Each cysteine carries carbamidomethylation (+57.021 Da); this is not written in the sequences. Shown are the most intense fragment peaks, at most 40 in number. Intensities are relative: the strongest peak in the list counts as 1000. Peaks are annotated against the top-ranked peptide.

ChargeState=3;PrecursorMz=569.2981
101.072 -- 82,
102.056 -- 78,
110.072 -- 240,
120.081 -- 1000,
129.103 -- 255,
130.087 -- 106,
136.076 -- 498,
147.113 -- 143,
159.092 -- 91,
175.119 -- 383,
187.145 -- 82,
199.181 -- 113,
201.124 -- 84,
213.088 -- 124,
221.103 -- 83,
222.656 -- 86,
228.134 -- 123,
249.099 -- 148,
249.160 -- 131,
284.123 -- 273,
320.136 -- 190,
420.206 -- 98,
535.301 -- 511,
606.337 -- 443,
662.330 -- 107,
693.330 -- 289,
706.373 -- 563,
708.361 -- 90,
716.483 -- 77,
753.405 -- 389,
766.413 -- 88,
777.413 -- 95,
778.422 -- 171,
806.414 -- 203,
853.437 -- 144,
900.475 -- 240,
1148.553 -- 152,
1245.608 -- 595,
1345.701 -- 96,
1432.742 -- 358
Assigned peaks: y1 (175.119), y5 (535.301), y6 (606.337), y7 (753.405), y8 (900.475), b2 (228.134), b6 (693.330), b7 (806.414), a7 (778.422), Imm-Q (101.072), Imm-H (110.072), Imm-F (120.081)
Peptide call: VQDVHNIFFAGGFVR, 99%
Modifications: none
Protein match: Pantothenate kinase subunit, putative (Tb11.02.5190, Q384T6)
Taxon: Trypanosoma brucei

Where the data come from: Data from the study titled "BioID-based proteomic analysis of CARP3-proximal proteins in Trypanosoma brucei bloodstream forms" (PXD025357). The biological source of the sample is Trypanosoma brucei. Recorded for this sample: material: cells; time: bloodstream form. Peptides were produced with trypsin as the protease. Spectrometer: Q Exactive. Peaks come from MaxQuant's processed lists, in which most multiply charged fragments are given as 1+.